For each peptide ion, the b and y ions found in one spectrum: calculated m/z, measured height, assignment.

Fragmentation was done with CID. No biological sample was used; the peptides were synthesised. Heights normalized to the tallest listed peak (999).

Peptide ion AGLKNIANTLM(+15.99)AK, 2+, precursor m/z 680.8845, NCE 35
218.150	70	y2
242.150	40	b3
299.190	40	b6++
334.708	10	b7++
347.184	30	y6++
365.185	170	y3
370.245	130	b4
382.702	30	y7++
391.730	20	b8++
439.244	20	y8++
442.253	20	b9++
478.269	180	y4
484.288	659	b5
496.266	30	y9++
498.795	70	b10++
560.313	689	y10++
572.313	40	b11++
579.317	280	y5
597.372	849	b6
607.832	70	b12++
616.855	669	y11++
645.366	170	y12++
668.409	350	b7
693.360	350	y6
764.397	989	y7
782.452	120	b8
877.481	999	y8
883.500	80	b9
996.584	150	b10
1119.619	50	y10
1143.619	150	b11
1214.656	140	b12
1232.703	30	y11

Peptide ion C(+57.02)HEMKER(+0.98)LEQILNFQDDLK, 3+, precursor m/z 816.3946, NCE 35
260.197	120	y2
298.097	80	b2
375.224	70	y3
383.193	50	y6++
427.139	50	b3
440.214	50	y7++
486.705	10	b7++
490.251	200	y4
496.756	10	y8++
543.247	30	b8++
553.298	10	y9++
558.180	30	b4
607.768	120	b9++
617.327	130	y10++
618.309	220	y5
671.798	120	b10++
681.849	180	y11++
686.275	50	b5
728.340	380	b11++
738.391	110	y12++
765.378	460	y6
784.882	370	b12++
841.903	110	b13++
879.421	689	y7
881.455	50	y14++
915.437	130	b14++
945.502	80	y15++
972.403	60	b7
979.467	150	b15++
992.505	999	y8
1036.980	100	b16++
1075.544	150	y17++
1085.487	30	b8
1094.494	240	b17++
1105.589	270	y9
1144.073	60	y18++
1151.036	230	b18++
1214.529	40	b9
1233.647	150	y10
1342.588	20	b10
1362.690	80	y11
1475.774	40	y12

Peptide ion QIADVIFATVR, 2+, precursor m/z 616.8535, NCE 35
175.119	20	y1
242.150	100	b2
274.187	70	y2
297.174	10	y5++
313.187	60	b3
353.716	80	y6++
375.235	230	y3
403.250	30	y7++
428.214	70	b4
446.272	300	y4
460.764	40	y8++
496.282	220	y9++
527.282	140	b5
552.824	110	y10++
593.341	999	y5
640.366	80	b6
706.425	839	y6
787.435	50	b7
805.493	230	y7
858.472	90	b8
920.520	130	y8
959.520	30	b9
991.557	350	y9
1058.588	30	b10
1104.641	50	y10

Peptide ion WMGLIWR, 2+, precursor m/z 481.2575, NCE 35
175.119	40	y1
318.127	240	b2
361.198	70	y2
375.149	50	b3
388.218	20	y6++
474.282	160	y3
488.233	20	b4
587.366	40	y4
601.317	40	b5
644.388	999	y5
775.428	70	y6
787.396	20	b6

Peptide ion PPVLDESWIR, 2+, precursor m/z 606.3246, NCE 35
175.119	20	y1
195.113	20	b2
288.203	20	y2
294.181	80	b3
407.265	90	b4
459.738	10	y7++
474.282	50	y3
509.272	10	y8++
522.292	250	b5
557.798	999	y9++
561.314	240	y4
651.335	70	b6
690.357	390	y5
738.367	30	b7
805.384	430	y6
918.468	719	y7
924.446	50	b8
1017.536	260	y8
1037.530	60	b9
1114.589	350	y9

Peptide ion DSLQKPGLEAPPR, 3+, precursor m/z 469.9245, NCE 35
175.119	80	y1
185.116	60	y3++
203.066	100	b2
220.634	50	y4++
272.172	50	y2
285.156	30	y5++
316.150	100	b3
341.698	20	y6++
369.224	460	y3
370.208	100	y7++
418.735	120	y8++
420.235	40	b8++
440.262	270	y4
444.209	120	b4
482.782	480	y9++
484.756	110	b9++
520.275	160	b10++
546.812	999	y10++
569.304	130	y5
572.304	30	b5
603.354	569	y11++
646.870	20	y12++
726.378	10	b7
739.410	20	y7
836.462	30	y8
839.462	40	b8
968.505	10	b9

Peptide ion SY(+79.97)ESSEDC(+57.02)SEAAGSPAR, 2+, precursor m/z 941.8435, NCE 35
331.069	130	b2
343.209	539	y3
430.241	270	y4
460.112	270	b3
487.262	999	y5
547.144	160	b4
558.299	899	y6
629.337	689	y7
634.176	30	b5
668.775	20	y13++
712.291	10	y14++
758.379	210	y8
763.218	160	b6
776.813	80	y15++
845.411	430	y9
878.245	330	b7
898.327	30	y16++
1005.442	450	y10
1038.276	150	b8
1120.469	909	y11
1125.308	60	b9
1249.511	400	y12
1254.350	300	b10
1325.388	450	b11
1336.543	360	y13
1396.425	669	b12
1423.575	460	y14
1453.446	210	b13
1540.478	410	b14
1552.618	210	y15
1708.568	100	b16

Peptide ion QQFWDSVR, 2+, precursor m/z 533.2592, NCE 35
175.119	80	y1
257.124	50	b2
274.187	80	y2
361.219	370	y3
404.193	30	b3
405.201	270	y6++
469.230	20	y7++
476.246	999	y4
662.326	490	y5
705.299	30	b5
809.394	370	y6